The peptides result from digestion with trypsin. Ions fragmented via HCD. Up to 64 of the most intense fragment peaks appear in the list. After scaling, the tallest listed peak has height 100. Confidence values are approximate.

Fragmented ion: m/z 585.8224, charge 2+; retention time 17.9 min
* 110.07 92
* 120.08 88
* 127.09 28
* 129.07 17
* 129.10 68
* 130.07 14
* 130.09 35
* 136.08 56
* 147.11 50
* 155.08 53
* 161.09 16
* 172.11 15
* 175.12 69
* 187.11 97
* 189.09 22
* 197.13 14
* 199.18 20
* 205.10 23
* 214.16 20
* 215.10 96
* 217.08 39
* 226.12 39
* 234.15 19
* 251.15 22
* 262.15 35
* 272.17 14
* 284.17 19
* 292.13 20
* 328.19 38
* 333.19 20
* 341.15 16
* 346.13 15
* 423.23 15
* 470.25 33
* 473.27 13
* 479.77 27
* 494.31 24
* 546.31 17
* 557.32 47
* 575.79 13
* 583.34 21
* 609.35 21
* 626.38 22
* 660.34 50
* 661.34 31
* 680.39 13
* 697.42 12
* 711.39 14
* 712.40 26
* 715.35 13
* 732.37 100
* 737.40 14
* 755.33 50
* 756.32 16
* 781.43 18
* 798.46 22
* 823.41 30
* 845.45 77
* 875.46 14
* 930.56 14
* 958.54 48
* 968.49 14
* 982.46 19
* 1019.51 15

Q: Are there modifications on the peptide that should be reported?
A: No reportable modification.

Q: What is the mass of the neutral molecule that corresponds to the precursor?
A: Subtract 1.00728 from the m/z and multiply the result by 2: 1169.630 Da.

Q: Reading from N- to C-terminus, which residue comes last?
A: That is arginine (R).

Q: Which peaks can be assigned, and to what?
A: 175.12 [y1]; 272.17 [y2]; 626.38 [y5]; 798.46 [y7]; 473.27 [y8^2]; 155.08 [b2]; 226.12 [b3]; 609.35 [y5-NH3]; 680.39 [y6-NH3]; 781.43 [y7-NH3]; 127.09 [a2]; 120.08 [imm F]

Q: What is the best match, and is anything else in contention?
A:
* GPAFTAPTRPR [very high]

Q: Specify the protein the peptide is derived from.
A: Ribosomal protein (CFC21_012140, A0A9R1IWT2), residues 90 to 100; number of other genes with the same peptide: 1.

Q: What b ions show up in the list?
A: b2 and b3.

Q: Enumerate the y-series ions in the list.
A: y1, y2, y5, y7 and y8.